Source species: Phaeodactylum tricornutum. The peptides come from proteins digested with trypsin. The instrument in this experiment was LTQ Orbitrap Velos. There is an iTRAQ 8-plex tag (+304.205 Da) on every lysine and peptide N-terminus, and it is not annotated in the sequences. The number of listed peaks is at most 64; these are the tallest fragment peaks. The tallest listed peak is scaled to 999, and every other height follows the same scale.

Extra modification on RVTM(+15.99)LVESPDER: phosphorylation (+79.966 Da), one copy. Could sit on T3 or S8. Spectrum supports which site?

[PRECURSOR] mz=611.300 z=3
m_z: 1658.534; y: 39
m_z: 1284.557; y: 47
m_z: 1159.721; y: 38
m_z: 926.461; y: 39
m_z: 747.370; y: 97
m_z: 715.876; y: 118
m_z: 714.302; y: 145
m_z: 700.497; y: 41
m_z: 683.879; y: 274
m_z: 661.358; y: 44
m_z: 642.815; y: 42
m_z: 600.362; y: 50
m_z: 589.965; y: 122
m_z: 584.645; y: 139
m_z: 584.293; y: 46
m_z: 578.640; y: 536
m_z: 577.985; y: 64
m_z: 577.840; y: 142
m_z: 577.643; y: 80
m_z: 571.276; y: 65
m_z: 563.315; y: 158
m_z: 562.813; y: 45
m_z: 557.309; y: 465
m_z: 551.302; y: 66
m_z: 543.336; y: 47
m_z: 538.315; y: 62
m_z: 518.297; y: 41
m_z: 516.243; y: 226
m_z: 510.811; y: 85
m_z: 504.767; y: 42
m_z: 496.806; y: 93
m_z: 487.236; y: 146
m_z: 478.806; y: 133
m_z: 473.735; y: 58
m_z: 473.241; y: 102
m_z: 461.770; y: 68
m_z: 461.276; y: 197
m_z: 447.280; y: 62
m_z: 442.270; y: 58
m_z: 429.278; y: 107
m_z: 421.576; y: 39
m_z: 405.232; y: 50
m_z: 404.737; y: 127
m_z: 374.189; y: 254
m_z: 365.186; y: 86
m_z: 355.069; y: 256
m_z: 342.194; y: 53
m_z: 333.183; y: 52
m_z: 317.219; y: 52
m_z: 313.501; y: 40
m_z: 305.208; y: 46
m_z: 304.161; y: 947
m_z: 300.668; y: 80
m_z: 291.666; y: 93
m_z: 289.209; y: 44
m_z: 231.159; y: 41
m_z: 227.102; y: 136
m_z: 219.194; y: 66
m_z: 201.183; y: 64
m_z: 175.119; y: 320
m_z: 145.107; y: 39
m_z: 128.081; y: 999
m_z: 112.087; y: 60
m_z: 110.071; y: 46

RVTM(+15.99)LVES(+79.97)PDER, modified at S8. The signal assigned to b(4)^2+ at 404.737, b(5)^2+ at 461.276 and b(6)^2+ at 510.811 is compatible with S8 and not with T3.

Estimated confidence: 0.99
Interpreted peaks:
175.119 → y(1)
304.161 → y(2)
516.243 → y(4)
231.159 → b(1)^2+
404.737 → b(4)^2+
461.276 → b(5)^2+
510.811 → b(6)^2+
714.302 → y(6)-H3PO4
926.461 → y(8)-H3PO4
715.876 → b(10)-H3PO4^2+
578.640 → precursor-H3PO4^3+
589.965 → precursor-CH4SO^3+
112.087 → immonium R-NH3